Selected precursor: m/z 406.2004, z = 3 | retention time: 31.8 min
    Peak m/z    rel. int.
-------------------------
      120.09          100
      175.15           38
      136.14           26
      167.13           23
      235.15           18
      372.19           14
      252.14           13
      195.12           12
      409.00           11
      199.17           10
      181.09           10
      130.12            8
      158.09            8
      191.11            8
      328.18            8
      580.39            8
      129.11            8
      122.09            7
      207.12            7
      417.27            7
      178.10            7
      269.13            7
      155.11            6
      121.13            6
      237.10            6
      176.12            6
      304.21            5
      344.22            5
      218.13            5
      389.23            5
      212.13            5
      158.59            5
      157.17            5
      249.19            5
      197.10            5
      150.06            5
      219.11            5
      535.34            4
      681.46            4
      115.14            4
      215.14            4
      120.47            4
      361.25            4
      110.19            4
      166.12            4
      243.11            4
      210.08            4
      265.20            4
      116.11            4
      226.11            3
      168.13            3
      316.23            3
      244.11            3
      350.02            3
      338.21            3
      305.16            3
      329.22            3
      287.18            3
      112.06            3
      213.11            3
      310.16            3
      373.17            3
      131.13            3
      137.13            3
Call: H(+57.02)GHFTYIER, low, 45%; alternatively (+57.02)-HGHFTYIER, very low, 25%; alternatively other, very low, 30%
The peaks do not settle the modification site.
Ions assigned for the first candidate: 175.15 (y1); 304.21 (y2); 417.27 (y3); 580.39 (y4); 681.46 (y5); 252.14 (b2); 389.23 (b3); 195.12 (b3^2+); 158.09 (y1-NH3); 167.13 (a1); 110.19 (imm. H); 120.09 (imm. F); 136.14 (imm. Y)

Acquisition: The protease used was trypsin. Fragmentation technique: HCD. Fragments were measured at unit resolution, so match them within 0.5 m/z.